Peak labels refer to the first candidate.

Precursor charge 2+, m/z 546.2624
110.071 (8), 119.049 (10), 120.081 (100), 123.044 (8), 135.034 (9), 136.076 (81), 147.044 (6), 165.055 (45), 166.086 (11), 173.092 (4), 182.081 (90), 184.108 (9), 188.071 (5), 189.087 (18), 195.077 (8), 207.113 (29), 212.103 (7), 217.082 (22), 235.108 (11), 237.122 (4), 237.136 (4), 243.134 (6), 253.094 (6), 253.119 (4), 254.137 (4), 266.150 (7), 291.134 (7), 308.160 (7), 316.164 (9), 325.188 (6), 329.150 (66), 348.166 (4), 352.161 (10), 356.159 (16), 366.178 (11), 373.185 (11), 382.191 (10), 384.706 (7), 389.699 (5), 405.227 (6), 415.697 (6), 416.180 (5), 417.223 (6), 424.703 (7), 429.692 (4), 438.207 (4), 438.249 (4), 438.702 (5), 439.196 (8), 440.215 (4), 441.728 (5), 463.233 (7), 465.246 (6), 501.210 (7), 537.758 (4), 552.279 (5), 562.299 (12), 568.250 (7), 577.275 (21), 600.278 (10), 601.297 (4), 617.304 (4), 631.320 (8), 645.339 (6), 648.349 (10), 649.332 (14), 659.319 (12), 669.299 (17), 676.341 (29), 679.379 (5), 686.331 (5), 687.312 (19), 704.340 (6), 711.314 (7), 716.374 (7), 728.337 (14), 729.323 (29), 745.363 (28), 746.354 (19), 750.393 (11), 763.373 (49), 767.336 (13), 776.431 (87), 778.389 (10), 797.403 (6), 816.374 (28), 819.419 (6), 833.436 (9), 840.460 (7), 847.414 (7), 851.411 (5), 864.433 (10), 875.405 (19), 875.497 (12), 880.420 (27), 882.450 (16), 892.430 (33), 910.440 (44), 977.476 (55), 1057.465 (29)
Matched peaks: 182.081 = y1, 329.150 = y2, 416.180 = y3, 767.336 = y6, 880.420 = y7, 977.476 = y8, 212.103 = b2, 325.188 = b3, 440.215 = b4, 577.275 = b5, 676.341 = b6, 763.373 = b7, 382.191 = b7²⁺, 910.440 = b8, 195.077 = b2-NH3, 308.160 = b3-NH3, 659.319 = b6-NH3, 745.363 = b7-H2O, 746.354 = b7-NH3, 373.185 = b7-H2O²⁺, 892.430 = b8-H2O, 184.108 = a2, 648.349 = a6, 882.450 = a8, 207.113 = int. SF-CO, 235.108 = int. SF, 237.136 = int. HV, 253.094 = int. DH, 352.161 = int. DHV, 366.178 = int. IDH, 439.196 = int. DHVS, 463.233 = int. PIDH, 465.246 = int. IDHV, 562.299 = int. PIDHV, 649.332 = int. PIDHVS, 110.071 = immonium H, 120.081 = immonium F, 136.076 = immonium Y
Candidates, best first:
* NPIDHVSFY, probability 0.99
Modified residues: none
Chemical formula: C51H70N12O15
Calculated mass: 1090.5084 Da
Precursor error: +1.7 ppm
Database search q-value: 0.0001
Order not fixed by the main ion series: none

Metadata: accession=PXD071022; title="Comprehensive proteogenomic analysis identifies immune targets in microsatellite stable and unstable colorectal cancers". Organism: Homo sapiens. Sample conditions: material: primary tumor tissue (sigmoid colon); clinical group: colon adenocarcinoma; extract: HLA class I peptides (W6/32 immunoprecipitation). Digestion enzyme: none used. Mass spectrometer: Orbitrap Ascend.